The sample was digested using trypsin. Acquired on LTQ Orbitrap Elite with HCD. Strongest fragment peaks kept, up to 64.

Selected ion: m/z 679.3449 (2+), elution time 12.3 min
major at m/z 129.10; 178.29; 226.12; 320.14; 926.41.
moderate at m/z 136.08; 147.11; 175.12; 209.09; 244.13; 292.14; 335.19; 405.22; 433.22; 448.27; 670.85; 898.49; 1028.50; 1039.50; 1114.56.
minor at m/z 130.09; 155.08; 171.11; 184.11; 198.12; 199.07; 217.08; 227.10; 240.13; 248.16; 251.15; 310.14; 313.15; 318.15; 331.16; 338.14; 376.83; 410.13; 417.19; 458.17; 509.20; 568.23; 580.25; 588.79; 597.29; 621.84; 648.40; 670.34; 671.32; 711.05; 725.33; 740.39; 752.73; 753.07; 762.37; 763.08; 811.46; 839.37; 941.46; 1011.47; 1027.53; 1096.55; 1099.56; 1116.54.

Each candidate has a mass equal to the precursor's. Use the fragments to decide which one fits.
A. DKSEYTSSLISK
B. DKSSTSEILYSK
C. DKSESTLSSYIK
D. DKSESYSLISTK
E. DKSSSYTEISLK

D, peptide DKSESYSLISTK.

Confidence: firm, 99%
Annotated peaks: 129.10 -> y1-H2O+, 130.09 -> y1-NH3+, 136.08 -> imm Y, 147.11 -> y1+, 226.12 -> b2-H2O+, 227.10 -> b2-NH3+, 244.13 -> b2+, 248.16 -> y2+, 313.15 -> b3-H2O+, 331.16 -> b3+, 335.19 -> y3+, 448.27 -> y4+, 597.29 -> b11-H2O++, 621.84 -> y11++, 648.40 -> y6+, 670.34 -> parent-H2O++, 670.85 -> parent-H2O++ iso1, 811.46 -> y7+, 898.49 -> y8+, 1027.53 -> y9+, 1096.55 -> y10-H2O+, 1114.56 -> y10+